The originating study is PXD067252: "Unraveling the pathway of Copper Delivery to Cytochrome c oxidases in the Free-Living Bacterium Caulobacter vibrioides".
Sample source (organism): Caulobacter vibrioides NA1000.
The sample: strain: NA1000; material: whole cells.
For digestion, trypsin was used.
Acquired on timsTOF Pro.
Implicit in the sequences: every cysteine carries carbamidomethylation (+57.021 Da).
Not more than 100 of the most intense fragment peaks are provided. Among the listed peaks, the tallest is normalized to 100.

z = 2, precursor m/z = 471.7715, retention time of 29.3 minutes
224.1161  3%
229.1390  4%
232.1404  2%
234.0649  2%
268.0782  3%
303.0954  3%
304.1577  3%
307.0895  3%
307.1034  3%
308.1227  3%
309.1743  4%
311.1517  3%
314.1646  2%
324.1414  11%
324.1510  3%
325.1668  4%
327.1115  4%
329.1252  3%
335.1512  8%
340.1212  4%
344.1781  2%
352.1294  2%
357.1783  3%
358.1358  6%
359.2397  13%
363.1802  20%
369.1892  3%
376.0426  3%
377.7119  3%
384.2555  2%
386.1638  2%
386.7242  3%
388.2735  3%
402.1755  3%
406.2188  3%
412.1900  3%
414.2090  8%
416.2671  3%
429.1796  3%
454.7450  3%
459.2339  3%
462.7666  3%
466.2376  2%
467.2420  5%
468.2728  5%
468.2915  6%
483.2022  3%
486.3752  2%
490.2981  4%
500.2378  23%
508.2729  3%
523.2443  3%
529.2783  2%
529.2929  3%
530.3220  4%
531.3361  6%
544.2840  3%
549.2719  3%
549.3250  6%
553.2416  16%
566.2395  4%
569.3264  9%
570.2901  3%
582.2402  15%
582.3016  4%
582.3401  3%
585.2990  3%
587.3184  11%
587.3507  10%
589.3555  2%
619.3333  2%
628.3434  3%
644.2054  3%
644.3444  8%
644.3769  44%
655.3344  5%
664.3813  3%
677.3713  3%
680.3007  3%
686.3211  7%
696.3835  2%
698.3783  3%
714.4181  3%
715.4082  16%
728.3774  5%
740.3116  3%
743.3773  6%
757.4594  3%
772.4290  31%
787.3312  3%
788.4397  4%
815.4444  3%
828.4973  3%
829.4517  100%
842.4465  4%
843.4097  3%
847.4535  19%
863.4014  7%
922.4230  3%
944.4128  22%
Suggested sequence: LGGAGDLALR [0.99]
Modifications: none
Chemical formula: C40H71N13O13
Monoisotopic mass: 941.5294 Da
Share of listed intensity explained: 35%
Bond coverage: 7 of 9
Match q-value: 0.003
Protein: Glucose-6-phosphate 1-dehydrogenase (zwf, A0A0H3C940)
Protein positions: 18-27
Protein's organism: Caulobacter vibrioides
Measured neutral mass: 941.528 Da
Termini: one end was not made by the enzyme
Peak labels: 829.4517 -> y9, 644.3769 -> y6, 772.4290 -> y8, 715.4082 -> y7, 359.2397 -> y3, 587.3507 -> y5, 655.3344 -> b8, 462.7666 -> precursor-H2O++, 357.1783 -> internal-AGDL, 698.3783 -> y7-NH3, 377.7119 -> y8-H2O++